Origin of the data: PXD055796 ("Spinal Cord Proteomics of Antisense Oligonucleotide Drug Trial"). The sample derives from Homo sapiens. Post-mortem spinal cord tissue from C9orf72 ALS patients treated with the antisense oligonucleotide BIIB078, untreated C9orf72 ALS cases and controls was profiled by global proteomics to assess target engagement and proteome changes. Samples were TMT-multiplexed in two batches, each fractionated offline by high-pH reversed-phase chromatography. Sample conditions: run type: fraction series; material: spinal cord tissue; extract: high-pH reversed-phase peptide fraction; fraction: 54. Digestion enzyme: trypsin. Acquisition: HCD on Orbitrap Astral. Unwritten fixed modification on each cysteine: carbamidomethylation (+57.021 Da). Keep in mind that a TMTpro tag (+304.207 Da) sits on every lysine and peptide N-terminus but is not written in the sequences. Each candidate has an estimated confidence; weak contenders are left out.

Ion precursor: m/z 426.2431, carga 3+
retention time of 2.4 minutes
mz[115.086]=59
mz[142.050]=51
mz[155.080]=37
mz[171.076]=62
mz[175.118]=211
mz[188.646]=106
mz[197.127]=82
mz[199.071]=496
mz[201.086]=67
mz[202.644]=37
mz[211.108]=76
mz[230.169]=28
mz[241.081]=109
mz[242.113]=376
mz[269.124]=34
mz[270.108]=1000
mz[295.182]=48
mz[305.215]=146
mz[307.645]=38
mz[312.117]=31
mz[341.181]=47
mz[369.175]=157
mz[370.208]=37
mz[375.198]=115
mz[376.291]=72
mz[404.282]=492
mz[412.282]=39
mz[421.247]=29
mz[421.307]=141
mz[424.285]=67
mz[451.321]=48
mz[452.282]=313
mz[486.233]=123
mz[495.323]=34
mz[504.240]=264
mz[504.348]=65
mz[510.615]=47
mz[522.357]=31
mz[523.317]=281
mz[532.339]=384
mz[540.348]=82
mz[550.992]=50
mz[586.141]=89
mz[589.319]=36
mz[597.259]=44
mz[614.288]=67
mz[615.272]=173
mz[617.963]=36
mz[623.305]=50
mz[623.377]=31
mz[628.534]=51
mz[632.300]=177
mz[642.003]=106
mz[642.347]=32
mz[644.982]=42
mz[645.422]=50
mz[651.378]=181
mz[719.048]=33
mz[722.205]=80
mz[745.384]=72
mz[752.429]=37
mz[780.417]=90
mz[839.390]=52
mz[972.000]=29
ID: VQLQEAER
Confidence: 99%
Formula: C48[13C]7H94N14[15N]2O18 | Explained intensity: 33% | Bond coverage: 6 of 7 | From protein: Kinectin (KTN1, Q86UP2) | Location: 488-495 | Observed mass: 1275.707 Da | Order not fixed by the main ion series: A6-E7
Fragment matches:
* 175.118 = y1
* 305.215 = whole tag
* 307.645 = y5-18^2
* 370.208 = internal QLQ
* 375.198 = y3
* 376.291 = a1
* 404.282 = b1
* 486.233 = y4-18
* 504.240 = y4
* 504.348 = a2
* 532.339 = b2
* 614.288 = y5-18
* 615.272 = y5-17
* 632.300 = y5
* 645.422 = b3
* 745.384 = y6